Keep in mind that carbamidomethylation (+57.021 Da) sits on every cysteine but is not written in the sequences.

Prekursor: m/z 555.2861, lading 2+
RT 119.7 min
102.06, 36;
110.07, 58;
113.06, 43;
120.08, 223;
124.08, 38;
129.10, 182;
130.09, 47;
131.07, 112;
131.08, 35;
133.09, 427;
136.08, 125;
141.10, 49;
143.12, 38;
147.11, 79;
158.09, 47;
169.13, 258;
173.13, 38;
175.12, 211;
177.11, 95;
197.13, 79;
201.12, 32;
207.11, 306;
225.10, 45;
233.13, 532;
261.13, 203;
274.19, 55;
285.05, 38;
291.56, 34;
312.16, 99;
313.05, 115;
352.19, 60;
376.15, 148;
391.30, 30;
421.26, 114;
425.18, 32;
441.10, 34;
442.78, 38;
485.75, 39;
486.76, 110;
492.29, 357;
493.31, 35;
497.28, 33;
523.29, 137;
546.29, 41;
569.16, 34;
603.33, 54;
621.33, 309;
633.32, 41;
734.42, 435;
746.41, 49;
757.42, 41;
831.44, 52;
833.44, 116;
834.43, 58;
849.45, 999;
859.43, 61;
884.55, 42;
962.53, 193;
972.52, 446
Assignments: 849.45 -> y_7, 233.13 -> a_2, 734.42 -> y_6, 492.29 -> y_4, 621.33 -> y_5, 120.08 -> immonium F, 175.12 -> y_1, 261.13 -> b_2, 962.53 -> y_8, 376.15 -> b_3, 523.29 -> prec-CH4SO²⁺, 421.26 -> y_3, 312.16 -> b_3-CH4SO, 197.13 -> b_2-CH4SO, 274.19 -> y_2, 831.44 -> y_7-H2O, 158.09 -> y_1-NH3
Call: M[Oxidation]LDLQ[Deamidated]AFVR (99%)
PTMs: oxidation on M1 and deamidation on Q5; Calculated mass: 1108.5587 Da; Mass error: -0.9 ppm; Explained intensity: 54%; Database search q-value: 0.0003; Protein match: Mitochondrial escape protein 2 (YME2, P32843); Position in protein: 660-668; Neutral mass: 1108.558 Da; Residues the ladder does not order: none

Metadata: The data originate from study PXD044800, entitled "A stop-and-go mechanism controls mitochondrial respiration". Material from Saccharomyces cerevisiae was analysed. Recorded for this sample: material: mitochondria. Digestion of the proteins employed trypsin. Instrument used: Orbitrap Exploris 480.